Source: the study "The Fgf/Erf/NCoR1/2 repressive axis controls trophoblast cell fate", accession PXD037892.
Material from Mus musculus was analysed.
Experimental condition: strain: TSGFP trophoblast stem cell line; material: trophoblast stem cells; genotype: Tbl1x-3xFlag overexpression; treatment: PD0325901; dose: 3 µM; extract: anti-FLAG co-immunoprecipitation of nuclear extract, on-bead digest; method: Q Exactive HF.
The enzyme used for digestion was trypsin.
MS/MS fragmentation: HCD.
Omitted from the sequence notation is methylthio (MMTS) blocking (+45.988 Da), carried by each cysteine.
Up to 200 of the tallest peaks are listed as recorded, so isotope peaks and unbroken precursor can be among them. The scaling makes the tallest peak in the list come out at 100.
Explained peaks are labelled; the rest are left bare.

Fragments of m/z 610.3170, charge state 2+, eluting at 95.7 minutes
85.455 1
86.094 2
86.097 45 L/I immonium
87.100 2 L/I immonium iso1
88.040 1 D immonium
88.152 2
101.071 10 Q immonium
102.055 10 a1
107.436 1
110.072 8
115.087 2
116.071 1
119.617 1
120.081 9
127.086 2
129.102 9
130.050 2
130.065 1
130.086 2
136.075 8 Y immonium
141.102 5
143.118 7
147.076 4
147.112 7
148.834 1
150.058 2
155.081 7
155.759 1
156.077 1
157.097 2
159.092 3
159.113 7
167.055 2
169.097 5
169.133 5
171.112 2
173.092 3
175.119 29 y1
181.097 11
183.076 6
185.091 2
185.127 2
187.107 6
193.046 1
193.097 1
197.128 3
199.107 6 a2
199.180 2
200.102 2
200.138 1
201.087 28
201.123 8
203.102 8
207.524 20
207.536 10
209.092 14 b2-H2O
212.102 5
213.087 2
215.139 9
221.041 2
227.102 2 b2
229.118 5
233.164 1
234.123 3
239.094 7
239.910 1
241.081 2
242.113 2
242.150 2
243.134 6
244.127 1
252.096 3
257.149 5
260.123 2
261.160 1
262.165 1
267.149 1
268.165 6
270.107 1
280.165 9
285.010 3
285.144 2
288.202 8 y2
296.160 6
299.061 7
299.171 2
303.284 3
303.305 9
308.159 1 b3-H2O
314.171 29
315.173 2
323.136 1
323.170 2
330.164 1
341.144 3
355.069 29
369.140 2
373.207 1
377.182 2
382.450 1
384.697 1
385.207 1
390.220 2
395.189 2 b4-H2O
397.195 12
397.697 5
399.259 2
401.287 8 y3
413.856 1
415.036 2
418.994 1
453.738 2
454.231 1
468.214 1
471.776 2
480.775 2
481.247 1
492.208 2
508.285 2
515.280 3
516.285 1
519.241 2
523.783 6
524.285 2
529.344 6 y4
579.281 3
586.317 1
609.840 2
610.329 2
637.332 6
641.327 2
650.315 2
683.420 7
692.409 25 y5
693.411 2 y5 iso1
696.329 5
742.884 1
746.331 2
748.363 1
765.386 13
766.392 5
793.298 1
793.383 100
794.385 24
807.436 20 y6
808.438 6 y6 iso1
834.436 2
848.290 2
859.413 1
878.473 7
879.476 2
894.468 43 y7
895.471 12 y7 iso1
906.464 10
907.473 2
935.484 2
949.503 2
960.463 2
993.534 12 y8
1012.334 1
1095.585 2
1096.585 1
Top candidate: EPVSDYQILR (confidence 99%)
PTMs: none | Formula: C54H86N14O18 | Calculated monoisotopic mass: 1218.6245 Da | Matched intensity: 29% | Protein match: Transcription initiation factor TFIID subunit 8 (Taf8, Q9EQH4) | Position in protein: 165-174 | Observed mass: 1218.619 Da | Stretches of unproven order: E1-P2